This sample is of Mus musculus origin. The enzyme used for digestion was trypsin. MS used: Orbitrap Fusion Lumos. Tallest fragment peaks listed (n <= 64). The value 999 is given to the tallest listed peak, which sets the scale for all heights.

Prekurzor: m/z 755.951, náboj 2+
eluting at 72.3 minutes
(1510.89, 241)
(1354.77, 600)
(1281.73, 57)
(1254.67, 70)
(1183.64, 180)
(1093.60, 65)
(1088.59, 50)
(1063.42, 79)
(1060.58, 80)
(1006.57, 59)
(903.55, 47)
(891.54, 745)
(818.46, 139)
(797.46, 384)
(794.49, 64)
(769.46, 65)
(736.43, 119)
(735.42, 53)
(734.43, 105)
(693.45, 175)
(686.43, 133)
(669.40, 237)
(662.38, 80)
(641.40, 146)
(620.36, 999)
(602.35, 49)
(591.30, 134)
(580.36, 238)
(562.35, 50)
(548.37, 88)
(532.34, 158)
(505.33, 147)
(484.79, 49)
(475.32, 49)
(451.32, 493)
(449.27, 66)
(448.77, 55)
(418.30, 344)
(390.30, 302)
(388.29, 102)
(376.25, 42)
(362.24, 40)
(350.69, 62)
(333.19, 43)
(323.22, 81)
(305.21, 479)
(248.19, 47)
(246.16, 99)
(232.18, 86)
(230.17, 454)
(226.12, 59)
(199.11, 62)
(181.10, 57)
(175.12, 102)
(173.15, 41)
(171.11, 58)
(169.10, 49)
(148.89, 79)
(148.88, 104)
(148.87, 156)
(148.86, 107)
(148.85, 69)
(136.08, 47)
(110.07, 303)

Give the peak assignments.
451.32 -> y1 +K(+304.21), 580.36 -> y2 +E, 693.45 -> y3 +L, 794.49 -> y4 +T, 891.54 -> y5 +P, 1006.57 -> y6 +D, 1093.60 -> y7 +S, 418.30 -> b1 +(+304.21)-L, 505.33 -> b2 +S, 620.36 -> b3 +D, 818.46 -> b5 +PT, 1060.58 -> b7 +LE, 562.35 -> y2-H2O, 602.35 -> b3-H2O, 390.30 -> a1, 1510.89 -> prec, 305.21 -> intact tag

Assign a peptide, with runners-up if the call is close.
* (+304.21)-LSDPTLEK(+304.21), probability 0.99